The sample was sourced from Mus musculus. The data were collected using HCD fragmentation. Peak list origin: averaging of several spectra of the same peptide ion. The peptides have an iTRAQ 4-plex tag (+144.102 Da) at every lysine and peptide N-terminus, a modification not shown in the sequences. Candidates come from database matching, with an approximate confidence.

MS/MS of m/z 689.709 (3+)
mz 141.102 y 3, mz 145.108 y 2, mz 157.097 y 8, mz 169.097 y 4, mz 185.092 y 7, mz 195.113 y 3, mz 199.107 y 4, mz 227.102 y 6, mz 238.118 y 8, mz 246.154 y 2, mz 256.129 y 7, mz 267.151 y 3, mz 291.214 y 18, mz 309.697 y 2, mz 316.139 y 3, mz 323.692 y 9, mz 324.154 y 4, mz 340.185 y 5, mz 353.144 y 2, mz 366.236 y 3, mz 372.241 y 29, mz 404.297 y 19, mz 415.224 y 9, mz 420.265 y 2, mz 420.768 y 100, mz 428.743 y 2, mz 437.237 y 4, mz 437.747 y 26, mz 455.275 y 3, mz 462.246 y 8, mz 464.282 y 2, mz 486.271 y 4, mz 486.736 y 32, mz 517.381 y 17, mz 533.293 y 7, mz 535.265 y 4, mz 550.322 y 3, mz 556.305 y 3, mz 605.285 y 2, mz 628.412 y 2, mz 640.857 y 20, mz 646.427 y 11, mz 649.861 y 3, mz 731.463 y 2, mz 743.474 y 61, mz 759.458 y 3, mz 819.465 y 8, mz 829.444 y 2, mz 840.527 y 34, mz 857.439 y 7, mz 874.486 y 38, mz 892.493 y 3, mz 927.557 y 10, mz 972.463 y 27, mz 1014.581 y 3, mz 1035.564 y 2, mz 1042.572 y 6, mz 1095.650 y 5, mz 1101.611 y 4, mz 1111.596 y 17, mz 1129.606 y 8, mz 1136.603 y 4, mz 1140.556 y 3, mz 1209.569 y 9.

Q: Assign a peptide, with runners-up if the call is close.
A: RYS[Phospho]LIDPASPPELLK
ID confidence: 99%

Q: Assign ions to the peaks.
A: int. PA-CO 141.102 | tag ion 145.108 | int. SP-CO 157.097 | int. PA 169.097 | int. SP 185.092 | int. PP 195.113 | int. PE-CO 199.107 | int. PE 227.102 | int. PAS-H2O 238.118 | int. PAS 256.129 | b_3-H3PO4++ 267.151 | y_1+ 291.214 | b_3++ 316.139 | b_4-H3PO4++ 323.692 | int. PPE 324.154 | int. PEL 340.185 | y_5++ 372.241 | y_2+ 404.297 | y_6++ 420.768 | int. PPEL 437.237 | b_6-H3PO4++ 437.747 | y_7-H2O++ 455.275 | b_7-H3PO4++ 486.271 | b_6++ 486.736 | y_3+ 517.381 | b_3-H3PO4+ 533.293 | b_7++ 535.265 | int. PPELL 550.322 | b_9-H2O++ 605.285 | y_4-H2O+ 628.412 | y_4+ 646.427 | y_5+ 743.474 | b_5-H3PO4+ 759.458 | a_5+ 829.444 | y_6+ 840.527 | b_5+ 857.439 | b_6-H3PO4+ 874.486 | y_7+ 927.557 | b_6+ 972.463 | b_8-H3PO4+ 1042.572 | y_9+ 1095.650 | b_9-H3PO4+ 1129.606 | b_8+ 1140.556 | b_9-H2O+ 1209.569

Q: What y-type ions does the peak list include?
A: y1, y2, y3, y4, y5, y6, y7 and y9.

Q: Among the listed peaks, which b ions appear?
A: b3, b5, b6, b7 and b8.